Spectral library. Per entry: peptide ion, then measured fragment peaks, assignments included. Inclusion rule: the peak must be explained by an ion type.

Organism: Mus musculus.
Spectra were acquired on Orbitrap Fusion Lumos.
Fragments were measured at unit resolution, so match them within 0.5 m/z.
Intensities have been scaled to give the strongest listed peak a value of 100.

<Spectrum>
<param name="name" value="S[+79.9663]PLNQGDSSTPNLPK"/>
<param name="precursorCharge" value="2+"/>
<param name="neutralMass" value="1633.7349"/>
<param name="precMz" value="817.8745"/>
<masses>129.15 147.06 167.09 226.11 244.14 280.14 357.11 378.18 394.13 568.27 569.30 572.28 843.43 851.27 1015.43 1016.46 1257.65 1258.47</masses>
<heights>19 21 14 19 65 100 8 11 18 39 12 18 11 8 20 14 18 9</heights>
<annotation>"y_1-18" "y_1" "b_2-98" "y_2-18" "y_2" "b_3-98" "y_3" "b_3" "b_4-98" "y_5" "y_5+i" "y_11(2+)" "y_8" "a_8" "y_10" "y_10+i" "y_12" "y_12+i"</annotation>
</Spectrum>
How sure: high, 99%